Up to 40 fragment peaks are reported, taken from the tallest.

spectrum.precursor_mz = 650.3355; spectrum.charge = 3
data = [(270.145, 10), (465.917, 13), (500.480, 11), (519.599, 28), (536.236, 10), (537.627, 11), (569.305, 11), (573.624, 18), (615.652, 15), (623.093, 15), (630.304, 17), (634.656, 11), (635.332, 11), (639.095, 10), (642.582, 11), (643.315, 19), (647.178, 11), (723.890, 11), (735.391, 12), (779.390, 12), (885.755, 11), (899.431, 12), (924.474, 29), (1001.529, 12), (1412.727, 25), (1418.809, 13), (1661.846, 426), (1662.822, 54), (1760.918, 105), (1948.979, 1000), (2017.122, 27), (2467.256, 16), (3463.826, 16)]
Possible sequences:
1. TSVPEERQSTAKKEKGSS, 90%
Modified residues: none; Calculated mass: 1947.9861 Da; Explained intensity: 81%; Backbone bonds with an ion: 4 of 17; Measured neutral mass: 1947.985 Da
Peak labels:
precursor: 1948.979
y15: 1661.846
y16: 1760.918
y15 M+1: 1662.822
y17²⁺: 924.474
y6: 635.332
b3-H2O: 270.145

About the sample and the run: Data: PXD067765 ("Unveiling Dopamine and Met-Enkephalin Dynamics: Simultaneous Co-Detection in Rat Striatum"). Sample source (organism): Rattus norvegicus. The sample: material: striatal slice releasate; extract: C18 microbead capture. Was there a digestion step? No, the peptides were measured without protease treatment. Mass spectrometer used: timsTOF Pro 2.